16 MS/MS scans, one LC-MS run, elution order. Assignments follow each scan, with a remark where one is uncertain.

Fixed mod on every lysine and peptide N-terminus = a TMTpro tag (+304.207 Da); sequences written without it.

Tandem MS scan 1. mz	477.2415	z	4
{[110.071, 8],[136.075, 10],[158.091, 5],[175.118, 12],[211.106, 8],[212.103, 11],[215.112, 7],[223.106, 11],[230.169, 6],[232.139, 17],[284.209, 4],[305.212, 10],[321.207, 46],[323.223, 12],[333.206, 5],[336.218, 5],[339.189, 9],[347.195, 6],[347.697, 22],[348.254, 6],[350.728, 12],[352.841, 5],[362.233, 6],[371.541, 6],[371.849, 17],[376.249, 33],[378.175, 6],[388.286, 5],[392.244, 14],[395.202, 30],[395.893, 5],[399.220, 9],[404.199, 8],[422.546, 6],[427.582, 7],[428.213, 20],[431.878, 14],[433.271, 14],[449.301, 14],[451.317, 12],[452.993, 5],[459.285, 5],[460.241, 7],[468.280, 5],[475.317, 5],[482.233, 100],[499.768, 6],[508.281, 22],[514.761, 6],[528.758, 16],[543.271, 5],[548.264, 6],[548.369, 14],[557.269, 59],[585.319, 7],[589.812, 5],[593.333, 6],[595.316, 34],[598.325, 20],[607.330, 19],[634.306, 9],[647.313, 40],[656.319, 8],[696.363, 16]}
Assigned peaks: [(136.075, "Y immonium"), (158.091, "y_1-17"), (175.118, "y_1"), (215.112, "y_2-17"), (232.139, "y_2"), (305.212, "cleaved tag"), (350.728, "b_3-98^2"), (352.841, "b_5^3"), (371.849, "b_6^3"), (378.175, "y_3-17"), (395.202, "y_3"), (399.220, "internal PTLS"), (404.199, "b_7^3"), (482.233, "y_4"), (508.281, "b_6-98^2"), (528.758, "b_5^2"), (548.264, "b_6-18^2"), (557.269, "b_6^2"), (595.316, "y_5"), (607.330, "b_8-98^2"), (647.313, "b_8-18^2"), (656.319, "b_8^2"), (696.363, "y_6")]
Peptide matches: {"RRT[Phospho]EEGPTLSYGR": "98%"}
Measured neutral mass: 1904.937 Da

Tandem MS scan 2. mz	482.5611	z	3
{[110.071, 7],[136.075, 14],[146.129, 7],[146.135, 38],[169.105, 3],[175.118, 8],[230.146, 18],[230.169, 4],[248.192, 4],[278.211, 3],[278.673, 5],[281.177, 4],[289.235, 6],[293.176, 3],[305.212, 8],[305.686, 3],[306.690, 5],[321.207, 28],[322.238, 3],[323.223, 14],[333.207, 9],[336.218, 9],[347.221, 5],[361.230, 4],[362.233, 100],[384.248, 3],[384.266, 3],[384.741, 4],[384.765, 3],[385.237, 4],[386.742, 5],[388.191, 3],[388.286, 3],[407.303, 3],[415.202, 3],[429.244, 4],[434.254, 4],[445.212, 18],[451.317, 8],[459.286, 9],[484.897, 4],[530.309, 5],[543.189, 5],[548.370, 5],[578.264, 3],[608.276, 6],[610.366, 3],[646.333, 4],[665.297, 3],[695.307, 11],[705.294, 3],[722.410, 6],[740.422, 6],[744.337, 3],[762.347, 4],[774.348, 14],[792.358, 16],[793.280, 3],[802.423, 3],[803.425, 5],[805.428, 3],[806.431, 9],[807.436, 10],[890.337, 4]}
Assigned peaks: [(136.075, "Y immonium"), (175.118, "y_1"), (305.212, "cleaved tag"), (362.233, "b_1"), (388.191, "y_4-98"), (445.212, "y_5-98"), (459.286, "b_2"), (543.189, "y_5"), (608.276, "y_6-98"), (695.307, "y_7-98"), (722.410, "b_5-18"), (740.422, "b_5"), (792.358, "y_8-98"), (793.280, "y_7"), (890.337, "y_8")]
Peptide matches: {"GPPPSYGGSS[Phospho]R": "55%", "GPPPSYGGS[Phospho]SR": "45%"}
The doubt is over which residue is modified.
Measured neutral mass: 1444.661 Da

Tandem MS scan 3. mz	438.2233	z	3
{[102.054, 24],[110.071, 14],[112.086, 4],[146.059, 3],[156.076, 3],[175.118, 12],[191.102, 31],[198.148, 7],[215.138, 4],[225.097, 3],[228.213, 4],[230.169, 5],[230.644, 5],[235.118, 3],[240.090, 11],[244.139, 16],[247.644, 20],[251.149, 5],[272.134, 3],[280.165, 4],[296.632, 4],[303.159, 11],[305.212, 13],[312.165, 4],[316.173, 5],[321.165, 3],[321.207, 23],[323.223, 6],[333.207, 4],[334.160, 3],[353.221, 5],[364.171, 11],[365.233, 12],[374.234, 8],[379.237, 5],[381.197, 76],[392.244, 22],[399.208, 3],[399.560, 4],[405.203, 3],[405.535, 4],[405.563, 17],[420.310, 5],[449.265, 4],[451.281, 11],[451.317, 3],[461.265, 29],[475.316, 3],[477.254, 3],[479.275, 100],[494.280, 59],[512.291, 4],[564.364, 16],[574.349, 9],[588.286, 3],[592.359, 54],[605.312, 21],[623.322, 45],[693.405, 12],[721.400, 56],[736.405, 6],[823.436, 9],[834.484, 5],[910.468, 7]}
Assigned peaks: [(102.054, "E immonium"), (110.071, "H immonium"), (112.086, "R-17 immonium"), (175.118, "y_1"), (191.102, "y_3-98^2"), (240.090, "y_3^2"), (244.139, "y_2-98"), (247.644, "y_4-98^2"), (251.149, "internal LH"), (296.632, "y_4^2"), (305.212, "cleaved tag"), (312.165, "y_5-98^2"), (381.197, "y_3-98"), (392.244, "b_1"), (405.563, "p-98^3"), (451.281, "a_2"), (461.265, "b_2-18"), (479.275, "b_2"), (494.280, "y_4-98"), (564.364, "a_3"), (574.349, "b_3-18"), (592.359, "b_3"), (623.322, "y_5-98"), (693.405, "a_4"), (721.400, "b_4"), (736.405, "y_6-98"), (823.436, "y_7-98"), (834.484, "b_5")]
Peptide matches: {"SSLELHS[Phospho]R": "99%"}
Measured neutral mass: 1311.648 Da

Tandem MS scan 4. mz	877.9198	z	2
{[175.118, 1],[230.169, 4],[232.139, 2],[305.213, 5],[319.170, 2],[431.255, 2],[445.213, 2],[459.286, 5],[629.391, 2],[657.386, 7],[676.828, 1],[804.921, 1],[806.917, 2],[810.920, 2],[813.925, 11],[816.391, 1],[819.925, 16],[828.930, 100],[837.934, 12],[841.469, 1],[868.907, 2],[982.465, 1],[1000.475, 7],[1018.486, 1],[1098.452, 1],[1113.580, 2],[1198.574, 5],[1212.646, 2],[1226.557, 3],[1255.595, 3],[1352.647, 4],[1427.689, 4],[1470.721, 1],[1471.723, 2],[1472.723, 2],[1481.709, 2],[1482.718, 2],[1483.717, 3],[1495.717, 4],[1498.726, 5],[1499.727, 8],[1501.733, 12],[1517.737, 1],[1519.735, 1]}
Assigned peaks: [(175.118, "y_1"), (232.139, "y_2"), (305.213, "cleaved tag"), (319.170, "y_3"), (445.213, "y_5-98"), (459.286, "b_2"), (629.391, "a_4"), (657.386, "b_4"), (816.391, "y_9-98"), (828.930, "p-98^2"), (841.469, "b_6"), (868.907, "p-18^2"), (1000.475, "y_11-98"), (1098.452, "y_11"), (1113.580, "b_9"), (1198.574, "y_13-98"), (1212.646, "b_10"), (1255.595, "y_14-98")]
Peptide matches: {"PGPTPSGTNVGS[Phospho]SGR": "90%", "PGPTPSGTNVGSS[Phospho]GR": "5%"}
The doubt is over which residue is modified.
Measured neutral mass: 1753.825 Da

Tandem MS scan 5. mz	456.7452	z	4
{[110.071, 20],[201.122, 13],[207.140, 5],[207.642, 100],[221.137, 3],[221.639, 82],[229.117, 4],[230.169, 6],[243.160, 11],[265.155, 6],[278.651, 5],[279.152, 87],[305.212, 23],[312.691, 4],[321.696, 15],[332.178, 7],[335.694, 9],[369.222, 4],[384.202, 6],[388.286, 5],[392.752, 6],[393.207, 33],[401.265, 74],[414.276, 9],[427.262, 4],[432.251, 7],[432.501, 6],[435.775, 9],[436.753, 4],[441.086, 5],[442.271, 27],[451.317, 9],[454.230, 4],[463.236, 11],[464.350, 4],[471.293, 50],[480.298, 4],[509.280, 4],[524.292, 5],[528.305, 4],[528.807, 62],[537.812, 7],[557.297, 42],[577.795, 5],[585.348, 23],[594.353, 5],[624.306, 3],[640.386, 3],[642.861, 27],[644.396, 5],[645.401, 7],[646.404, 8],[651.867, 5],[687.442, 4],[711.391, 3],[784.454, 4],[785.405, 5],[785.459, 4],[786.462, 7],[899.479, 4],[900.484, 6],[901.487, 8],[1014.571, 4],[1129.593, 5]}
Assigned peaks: [(110.071, "H immonium"), (201.122, "internal DL-28"), (221.639, "b_1^2"), (229.117, "internal DL"), (279.152, "b_2^2"), (305.212, "cleaved tag"), (335.694, "b_3^2"), (384.202, "b_4-18^2"), (392.752, "y_4-17^2"), (393.207, "b_4^2"), (401.265, "y_4^2"), (414.276, "a_1"), (432.251, "p-98^4"), (432.501, "p-98^4 isotope"), (435.775, "y_5-98^2"), (442.271, "b_1"), (451.317, "y_1"), (463.236, "b_6-98^2"), (471.293, "y_6-98^2"), (528.807, "y_7-98^2"), (557.297, "b_2"), (577.795, "y_7^2"), (585.348, "y_8-98^2"), (642.861, "y_9-98^2"), (687.442, "y_3-17"), (785.405, "b_4")]
Peptide matches: {"HDLDAS[Phospho]PPRK": "99%"}
Measured neutral mass: 1822.952 Da

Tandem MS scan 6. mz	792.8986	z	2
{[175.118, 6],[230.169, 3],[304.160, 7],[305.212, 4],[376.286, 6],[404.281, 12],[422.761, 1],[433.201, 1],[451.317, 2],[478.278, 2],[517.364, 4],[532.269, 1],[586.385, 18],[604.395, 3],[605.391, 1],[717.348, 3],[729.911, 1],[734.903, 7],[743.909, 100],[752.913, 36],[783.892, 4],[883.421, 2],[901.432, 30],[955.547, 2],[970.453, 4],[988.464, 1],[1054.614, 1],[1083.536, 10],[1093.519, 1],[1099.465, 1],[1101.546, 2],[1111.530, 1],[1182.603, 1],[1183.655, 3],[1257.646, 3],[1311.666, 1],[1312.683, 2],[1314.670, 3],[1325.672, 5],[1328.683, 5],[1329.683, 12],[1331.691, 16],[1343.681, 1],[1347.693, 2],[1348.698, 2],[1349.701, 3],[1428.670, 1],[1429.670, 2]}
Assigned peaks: [(175.118, "y_1"), (304.160, "y_2"), (305.212, "cleaved tag"), (376.286, "a_1"), (404.281, "b_1"), (433.201, "y_3"), (517.364, "b_2"), (532.269, "y_4"), (586.385, "b_3-98"), (717.348, "y_6"), (743.909, "p-98^2"), (783.892, "p-18^2"), (883.421, "y_8-18"), (901.432, "y_8"), (955.547, "b_7-98"), (970.453, "y_9-98"), (1054.614, "b_8-98"), (1083.536, "y_10-98"), (1183.655, "b_9-98")]
Peptide matches: {"VLS[Phospho]PSGQVEER": "98%"}
Measured neutral mass: 1583.783 Da

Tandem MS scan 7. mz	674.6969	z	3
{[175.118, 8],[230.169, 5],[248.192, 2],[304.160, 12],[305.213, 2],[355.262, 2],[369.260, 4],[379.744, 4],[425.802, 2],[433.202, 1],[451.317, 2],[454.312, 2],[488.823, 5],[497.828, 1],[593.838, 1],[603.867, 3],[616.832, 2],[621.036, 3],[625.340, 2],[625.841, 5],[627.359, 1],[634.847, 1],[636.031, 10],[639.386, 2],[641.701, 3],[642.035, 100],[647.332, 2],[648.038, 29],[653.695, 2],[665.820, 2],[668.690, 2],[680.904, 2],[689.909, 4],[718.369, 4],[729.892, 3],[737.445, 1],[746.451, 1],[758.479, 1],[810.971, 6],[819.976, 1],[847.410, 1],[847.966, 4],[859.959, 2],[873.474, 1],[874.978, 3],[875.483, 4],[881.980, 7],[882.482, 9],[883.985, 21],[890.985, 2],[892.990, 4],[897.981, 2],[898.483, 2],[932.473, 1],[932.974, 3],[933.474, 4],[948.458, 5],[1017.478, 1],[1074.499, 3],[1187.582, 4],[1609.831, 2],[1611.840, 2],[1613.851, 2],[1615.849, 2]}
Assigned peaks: [(175.118, "y_1"), (304.160, "y_2"), (305.213, "cleaved tag"), (369.260, "b_1^2"), (425.802, "b_2^2"), (433.202, "y_3"), (454.312, "b_3^2"), (488.823, "b_4-98^2"), (603.867, "b_6-98^2"), (639.386, "b_7-98^2"), (642.035, "p-98^3"), (647.332, "y_5"), (668.690, "p-18^3"), (689.909, "b_8-98^2"), (718.369, "y_6"), (729.892, "b_8-18^2"), (746.451, "b_9-98^2"), (810.971, "b_10-98^2"), (847.410, "y_7"), (859.959, "b_10^2"), (948.458, "y_8"), (1017.478, "y_9-98"), (1074.499, "y_10-98"), (1187.582, "y_11-98")]
Peptide matches: {"KLGS[Phospho]TEATIEER": "98%"}
Measured neutral mass: 2021.069 Da

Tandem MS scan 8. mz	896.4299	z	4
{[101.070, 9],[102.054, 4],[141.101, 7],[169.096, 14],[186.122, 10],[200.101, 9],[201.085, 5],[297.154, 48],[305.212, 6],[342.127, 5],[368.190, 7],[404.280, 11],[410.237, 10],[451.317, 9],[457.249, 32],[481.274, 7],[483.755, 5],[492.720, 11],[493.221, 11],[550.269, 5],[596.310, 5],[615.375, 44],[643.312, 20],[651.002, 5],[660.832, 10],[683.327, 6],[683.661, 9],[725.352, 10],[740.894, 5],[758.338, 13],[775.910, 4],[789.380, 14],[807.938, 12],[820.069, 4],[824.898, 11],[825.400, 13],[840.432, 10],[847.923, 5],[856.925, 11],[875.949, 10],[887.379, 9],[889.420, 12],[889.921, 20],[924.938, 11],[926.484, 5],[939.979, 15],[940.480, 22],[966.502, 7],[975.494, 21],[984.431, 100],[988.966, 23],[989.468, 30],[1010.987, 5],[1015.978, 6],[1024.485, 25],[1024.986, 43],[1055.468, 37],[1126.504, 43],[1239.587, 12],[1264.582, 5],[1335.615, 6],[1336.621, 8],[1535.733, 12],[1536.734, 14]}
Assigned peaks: [(101.070, "Q immonium"), (102.054, "E immonium"), (141.101, "internal AP-28"), (169.096, "internal AP"), (200.101, "internal QA"), (201.085, "internal AE"), (297.154, "internal QAP"), (305.212, "cleaved tag"), (342.127, "internal PED"), (368.190, "internal AQAP"), (404.280, "b_1"), (410.237, "internal PAQL"), (457.249, "y_5"), (481.274, "internal PAQLA"), (483.755, "b_6^2"), (492.720, "y_10^2"), (493.221, "y_10^2 isotope"), (596.310, "b_9^2"), (615.375, "b_4-98"), (643.312, "y_7"), (660.832, "b_10^2"), (725.352, "b_11^2"), (758.338, "y_8"), (775.910, "b_13-98^2"), (789.380, "b_12^2"), (824.898, "b_13^2"), (825.400, "b_13^2 isotope"), (840.432, "b_14-98^2"), (875.949, "b_15-98^2"), (887.379, "y_9"), (889.420, "b_14^2"), (889.921, "b_14^2 isotope"), (924.938, "b_15^2"), (939.979, "b_16-98^2"), (940.480, "b_16-98^2 isotope"), (966.502, "b_6"), (975.494, "b_17-98^2"), (984.431, "y_10"), (988.966, "b_16^2"), (989.468, "b_16^2 isotope"), (1015.978, "b_17-17^2"), (1024.485, "b_17^2"), (1024.986, "b_17^2 isotope"), (1055.468, "y_11"), (1126.504, "y_12"), (1239.587, "y_13"), (1535.733, "y_16"), (1536.734, "y_16 isotope")]
Peptide matches: {"VAAS[Phospho]PRPGAEEQAEAQAPAQLAAPEDADAGGPR": "95%"}
Measured neutral mass: 3581.690 Da

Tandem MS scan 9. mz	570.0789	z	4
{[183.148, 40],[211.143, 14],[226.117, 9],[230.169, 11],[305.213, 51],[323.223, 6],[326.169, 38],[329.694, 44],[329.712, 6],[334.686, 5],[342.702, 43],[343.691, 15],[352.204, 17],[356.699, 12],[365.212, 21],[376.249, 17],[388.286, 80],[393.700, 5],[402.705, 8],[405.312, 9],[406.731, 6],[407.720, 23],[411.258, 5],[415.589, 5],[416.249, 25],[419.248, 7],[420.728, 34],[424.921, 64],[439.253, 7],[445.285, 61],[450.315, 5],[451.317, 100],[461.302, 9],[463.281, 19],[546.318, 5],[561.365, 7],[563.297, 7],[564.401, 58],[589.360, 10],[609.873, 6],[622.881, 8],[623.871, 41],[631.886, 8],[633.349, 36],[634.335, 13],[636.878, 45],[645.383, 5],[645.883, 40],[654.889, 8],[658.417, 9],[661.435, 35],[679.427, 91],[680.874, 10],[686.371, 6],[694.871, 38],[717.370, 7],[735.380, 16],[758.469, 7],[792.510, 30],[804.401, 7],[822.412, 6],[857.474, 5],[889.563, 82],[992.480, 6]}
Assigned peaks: [(183.148, "internal PL-28"), (211.143, "internal PL"), (226.117, "internal PQ"), (305.213, "cleaved tag"), (326.169, "internal PLD"), (376.249, "b_1"), (439.253, "internal PLDL"), (445.285, "y_5^2"), (451.317, "y_1"), (463.281, "b_2"), (546.318, "b_3-18"), (561.365, "internal QK"), (564.401, "y_2"), (633.349, "b_4-98"), (645.883, "b_7-98^2"), (658.417, "internal PQK"), (661.435, "y_6^2"), (679.427, "y_3"), (694.871, "b_7^2"), (758.469, "internal KPLD"), (792.510, "y_4"), (889.563, "y_5")]
Peptide matches: {"ASTS[Phospho]PQKPLDLK": "65%", "AST[Phospho]SPQKPLDLK": "30%"}
The doubt is over which residue is modified.
Measured neutral mass: 2276.286 Da

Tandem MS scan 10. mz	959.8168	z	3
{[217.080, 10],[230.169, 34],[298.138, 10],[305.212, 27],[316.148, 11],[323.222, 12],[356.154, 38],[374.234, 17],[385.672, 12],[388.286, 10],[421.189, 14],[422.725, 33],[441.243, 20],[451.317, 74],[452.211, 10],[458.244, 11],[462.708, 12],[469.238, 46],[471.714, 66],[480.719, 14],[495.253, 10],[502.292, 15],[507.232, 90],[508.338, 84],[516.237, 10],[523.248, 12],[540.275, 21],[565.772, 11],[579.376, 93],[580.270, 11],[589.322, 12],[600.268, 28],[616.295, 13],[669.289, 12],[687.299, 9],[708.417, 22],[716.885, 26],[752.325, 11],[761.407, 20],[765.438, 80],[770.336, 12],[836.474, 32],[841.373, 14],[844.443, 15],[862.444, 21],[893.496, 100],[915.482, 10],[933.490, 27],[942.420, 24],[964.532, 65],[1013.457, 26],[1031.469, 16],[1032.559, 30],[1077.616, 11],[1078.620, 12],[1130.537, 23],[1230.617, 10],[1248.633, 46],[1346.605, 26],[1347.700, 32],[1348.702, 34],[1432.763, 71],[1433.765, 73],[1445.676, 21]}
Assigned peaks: [(217.080, "internal TD"), (298.138, "internal VTD-18"), (305.212, "cleaved tag"), (316.148, "internal VTD"), (356.154, "internal PSGN"), (451.317, "y_1"), (469.238, "internal PSGNL"), (502.292, "b_3-98"), (508.338, "y_2"), (540.275, "internal PSGNLA"), (579.376, "y_3"), (589.322, "b_4-98"), (600.268, "b_3"), (669.289, "b_4-18"), (687.299, "b_4"), (708.417, "y_4"), (716.885, "y_13^2"), (761.407, "b_6-98"), (765.438, "y_5"), (770.336, "b_5-18"), (836.474, "y_6"), (841.373, "b_6-18"), (893.496, "y_7"), (915.482, "y_17-17^2"), (933.490, "b_8-98"), (942.420, "b_7-18"), (964.532, "y_8"), (1013.457, "b_8-18"), (1031.469, "b_8"), (1032.559, "b_9-98"), (1077.616, "y_9"), (1078.620, "y_9 isotope"), (1130.537, "b_9"), (1248.633, "b_11-98"), (1346.605, "b_11"), (1347.700, "b_12-98"), (1348.702, "b_12-98 isotope"), (1432.763, "y_13"), (1433.765, "y_13 isotope"), (1445.676, "b_12")]
Peptide matches: {"S[Phospho]GASTATAVTDVPSGNLAGAGEAGK": "98%"}
Measured neutral mass: 2876.429 Da

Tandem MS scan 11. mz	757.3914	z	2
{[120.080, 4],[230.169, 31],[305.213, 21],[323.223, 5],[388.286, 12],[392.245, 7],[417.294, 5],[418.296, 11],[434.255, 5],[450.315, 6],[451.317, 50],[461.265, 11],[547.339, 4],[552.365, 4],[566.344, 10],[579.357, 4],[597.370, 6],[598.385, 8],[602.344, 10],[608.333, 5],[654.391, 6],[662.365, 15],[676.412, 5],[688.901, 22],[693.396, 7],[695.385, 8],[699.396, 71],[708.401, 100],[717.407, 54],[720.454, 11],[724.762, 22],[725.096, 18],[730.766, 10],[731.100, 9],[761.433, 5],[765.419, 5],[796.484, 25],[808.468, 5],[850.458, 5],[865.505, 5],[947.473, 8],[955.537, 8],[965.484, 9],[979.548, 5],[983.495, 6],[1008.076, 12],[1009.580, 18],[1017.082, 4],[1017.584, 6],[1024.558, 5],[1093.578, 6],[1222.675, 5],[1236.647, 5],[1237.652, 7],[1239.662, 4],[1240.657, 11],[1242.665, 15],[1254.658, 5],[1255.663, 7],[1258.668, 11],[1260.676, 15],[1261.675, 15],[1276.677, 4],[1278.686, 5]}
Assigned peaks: [(120.080, "F immonium"), (305.213, "cleaved tag"), (392.245, "b_1"), (451.317, "y_1"), (461.265, "b_2-98"), (566.344, "y_2"), (608.333, "b_3-98"), (695.385, "y_3"), (708.401, "p-98^2"), (808.468, "y_4"), (850.458, "b_5-98"), (955.537, "y_5"), (965.484, "b_6-98"), (1024.558, "y_6-98")]
Peptide matches: {"SS[Phospho]FLEDK": "98%"}
Measured neutral mass: 1512.768 Da

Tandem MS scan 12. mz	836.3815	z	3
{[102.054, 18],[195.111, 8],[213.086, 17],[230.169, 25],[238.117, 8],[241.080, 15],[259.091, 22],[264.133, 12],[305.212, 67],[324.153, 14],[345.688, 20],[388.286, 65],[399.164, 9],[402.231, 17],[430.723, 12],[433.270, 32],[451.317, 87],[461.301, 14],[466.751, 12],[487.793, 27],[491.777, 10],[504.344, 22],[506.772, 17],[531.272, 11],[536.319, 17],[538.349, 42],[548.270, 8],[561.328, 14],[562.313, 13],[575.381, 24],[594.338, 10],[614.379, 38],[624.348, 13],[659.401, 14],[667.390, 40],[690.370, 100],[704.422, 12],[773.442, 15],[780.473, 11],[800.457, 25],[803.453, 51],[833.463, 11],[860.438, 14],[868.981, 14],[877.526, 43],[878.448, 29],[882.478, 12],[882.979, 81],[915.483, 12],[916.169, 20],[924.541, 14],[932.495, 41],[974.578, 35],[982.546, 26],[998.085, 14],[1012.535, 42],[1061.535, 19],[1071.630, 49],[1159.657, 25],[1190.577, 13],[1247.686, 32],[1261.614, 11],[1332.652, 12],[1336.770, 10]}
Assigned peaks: [(305.212, "cleaved tag"), (451.317, "y_1"), (506.772, "y_5^2"), (594.338, "b_3"), (614.379, "y_2"), (800.457, "y_3"), (878.448, "b_6-98"), (915.483, "y_4"), (1012.535, "y_5")]
Peptide matches: {"TTSTS[Phospho]NPSS[Phospho]PAPDWYK": "40%", "TTST[Phospho]SNPSS[Phospho]PAPDWYK": "25%", "TTSTS[Phospho]NPS[Phospho]SPAPDWYK": "10%", "TTST[Phospho]SNPS[Phospho]SPAPDWYK": "5%"}
The doubt is over which residue is modified.
Measured neutral mass: 2506.123 Da

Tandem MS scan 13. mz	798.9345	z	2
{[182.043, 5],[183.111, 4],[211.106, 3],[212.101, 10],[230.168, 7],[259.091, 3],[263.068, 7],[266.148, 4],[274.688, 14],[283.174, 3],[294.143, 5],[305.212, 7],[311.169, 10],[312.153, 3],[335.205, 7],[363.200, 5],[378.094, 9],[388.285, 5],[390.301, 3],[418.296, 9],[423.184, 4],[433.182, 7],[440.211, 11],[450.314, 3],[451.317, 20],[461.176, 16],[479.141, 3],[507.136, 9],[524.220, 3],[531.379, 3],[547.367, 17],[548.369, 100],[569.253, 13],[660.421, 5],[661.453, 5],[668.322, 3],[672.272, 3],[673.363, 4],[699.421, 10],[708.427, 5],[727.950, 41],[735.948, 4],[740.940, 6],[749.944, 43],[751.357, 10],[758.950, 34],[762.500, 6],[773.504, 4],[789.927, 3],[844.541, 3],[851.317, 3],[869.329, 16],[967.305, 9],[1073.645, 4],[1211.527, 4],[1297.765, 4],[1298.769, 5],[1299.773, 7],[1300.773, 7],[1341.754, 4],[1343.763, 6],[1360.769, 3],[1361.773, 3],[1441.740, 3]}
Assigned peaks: [(305.212, "cleaved tag"), (390.301, "a_1"), (418.296, "b_1"), (524.220, "y_4"), (531.379, "b_2"), (660.421, "b_3"), (699.421, "b_10^2"), (749.944, "p-98^2"), (773.504, "b_4"), (789.927, "p-18^2"), (844.541, "b_5"), (1073.645, "b_7")]
Peptide matches: {"LLELATQPART[Phospho]": "65%"}
Measured neutral mass: 1595.854 Da

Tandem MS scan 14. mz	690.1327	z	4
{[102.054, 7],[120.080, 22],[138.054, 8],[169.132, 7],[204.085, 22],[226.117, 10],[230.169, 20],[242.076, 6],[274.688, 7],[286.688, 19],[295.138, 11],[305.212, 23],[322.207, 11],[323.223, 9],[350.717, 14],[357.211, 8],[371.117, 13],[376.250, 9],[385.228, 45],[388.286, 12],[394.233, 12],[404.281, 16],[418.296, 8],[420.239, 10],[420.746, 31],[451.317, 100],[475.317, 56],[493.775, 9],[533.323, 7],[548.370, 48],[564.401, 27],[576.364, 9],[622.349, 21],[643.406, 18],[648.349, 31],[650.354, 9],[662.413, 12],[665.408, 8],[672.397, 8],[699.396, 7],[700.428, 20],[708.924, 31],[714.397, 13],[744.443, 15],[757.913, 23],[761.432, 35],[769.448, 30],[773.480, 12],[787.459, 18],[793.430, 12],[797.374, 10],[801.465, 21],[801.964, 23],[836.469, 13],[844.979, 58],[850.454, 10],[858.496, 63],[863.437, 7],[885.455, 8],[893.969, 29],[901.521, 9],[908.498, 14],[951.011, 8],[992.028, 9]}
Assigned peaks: [(102.054, "E immonium"), (226.117, "internal PAG"), (305.212, "cleaved tag"), (404.281, "b_1"), (451.317, "y_1"), (475.317, "b_2"), (564.401, "y_2"), (643.406, "b_4"), (665.408, "y_9-98^2"), (700.428, "b_5"), (708.924, "y_10-98^2"), (714.397, "y_9^2"), (744.443, "y_11-98^2"), (757.913, "y_10^2"), (769.448, "b_6-18"), (787.459, "b_6"), (793.430, "y_11^2"), (801.465, "y_12-98^2"), (801.964, "y_12-98^2 isotope"), (844.979, "y_13-98^2"), (850.454, "y_12^2"), (858.496, "b_7"), (885.455, "y_13-17^2"), (893.969, "y_13^2"), (901.521, "y_14-98^2"), (992.028, "b_18-98^2")]
Peptide matches: {"VAPAGSAISNASGERLS[Phospho]QLLK": "90%"}
Measured neutral mass: 2756.502 Da

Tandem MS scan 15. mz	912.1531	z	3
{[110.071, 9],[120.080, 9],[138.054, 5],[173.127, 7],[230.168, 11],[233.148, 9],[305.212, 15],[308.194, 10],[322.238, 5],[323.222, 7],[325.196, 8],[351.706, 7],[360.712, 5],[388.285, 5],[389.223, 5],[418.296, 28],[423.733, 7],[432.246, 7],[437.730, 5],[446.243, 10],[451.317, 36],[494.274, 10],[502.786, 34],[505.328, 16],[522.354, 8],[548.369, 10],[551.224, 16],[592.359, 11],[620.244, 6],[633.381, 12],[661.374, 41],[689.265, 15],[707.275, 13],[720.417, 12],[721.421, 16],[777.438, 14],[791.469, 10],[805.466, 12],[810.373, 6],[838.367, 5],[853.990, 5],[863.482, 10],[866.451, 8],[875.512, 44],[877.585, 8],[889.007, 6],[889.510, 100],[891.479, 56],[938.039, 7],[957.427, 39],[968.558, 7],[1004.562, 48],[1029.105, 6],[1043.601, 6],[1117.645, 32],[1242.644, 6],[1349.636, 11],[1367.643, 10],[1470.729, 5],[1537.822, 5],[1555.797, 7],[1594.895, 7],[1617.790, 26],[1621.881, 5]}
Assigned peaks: [(233.148, "y_2"), (305.212, "cleaved tag"), (308.194, "internal PPL"), (325.196, "internal PAR"), (418.296, "b_1"), (505.328, "b_2"), (551.224, "internal PPLY[Phospho]"), (592.359, "b_3"), (720.417, "b_4"), (721.421, "b_11^2"), (777.438, "b_5"), (805.466, "b_13^2"), (853.990, "b_14^2"), (863.482, "a_6"), (889.510, "b_15^2"), (891.479, "b_6"), (938.039, "b_16^2"), (957.427, "y_8"), (1004.562, "b_7"), (1117.645, "b_8"), (1242.644, "b_21-18^2"), (1617.790, "y_15")]
Peptide matches: {"ISSQGNLIPARPAPAPPLY[Phospho]SSLT": "90%", "ISSQGNLIPARPAPAPPLYS[Phospho]SLT": "5%"}
The doubt is over which residue is modified.
Measured neutral mass: 2733.437 Da

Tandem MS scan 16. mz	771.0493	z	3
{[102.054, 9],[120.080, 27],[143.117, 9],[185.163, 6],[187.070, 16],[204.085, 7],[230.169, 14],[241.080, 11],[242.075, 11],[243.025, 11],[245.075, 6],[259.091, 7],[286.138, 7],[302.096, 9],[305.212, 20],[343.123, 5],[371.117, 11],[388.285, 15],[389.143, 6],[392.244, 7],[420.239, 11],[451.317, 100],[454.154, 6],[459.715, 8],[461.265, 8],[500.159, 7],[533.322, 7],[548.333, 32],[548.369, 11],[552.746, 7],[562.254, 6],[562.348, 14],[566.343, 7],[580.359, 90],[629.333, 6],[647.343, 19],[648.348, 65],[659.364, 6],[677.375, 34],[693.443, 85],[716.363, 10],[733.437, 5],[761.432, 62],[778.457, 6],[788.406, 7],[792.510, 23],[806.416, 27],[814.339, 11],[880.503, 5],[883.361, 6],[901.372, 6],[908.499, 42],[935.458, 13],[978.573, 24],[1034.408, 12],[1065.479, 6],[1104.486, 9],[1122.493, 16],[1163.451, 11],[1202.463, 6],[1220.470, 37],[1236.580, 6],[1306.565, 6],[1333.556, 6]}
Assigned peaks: [(102.054, "E immonium"), (187.070, "internal EG"), (245.075, "internal DE"), (286.138, "internal GEV"), (302.096, "internal DEG"), (305.212, "cleaved tag"), (392.244, "b_1"), (451.317, "y_1"), (461.265, "b_2-98"), (562.348, "y_2-18"), (580.359, "y_2"), (647.343, "b_3-98"), (693.443, "y_3"), (792.510, "y_4"), (814.339, "b_4-18"), (901.372, "b_5-18"), (978.573, "y_6"), (1034.408, "b_6"), (1065.479, "b_7-98"), (1122.493, "b_8-98"), (1163.451, "b_7"), (1202.463, "b_8-18"), (1220.470, "b_8"), (1333.556, "b_9")]
Peptide matches: {"SS[Phospho]WSSDEGIGEVLEK": "95%"}
Measured neutral mass: 2310.126 Da

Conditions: Experimental condition: fraction: 5. Digest: trypsin. Fragmentation used: HCD.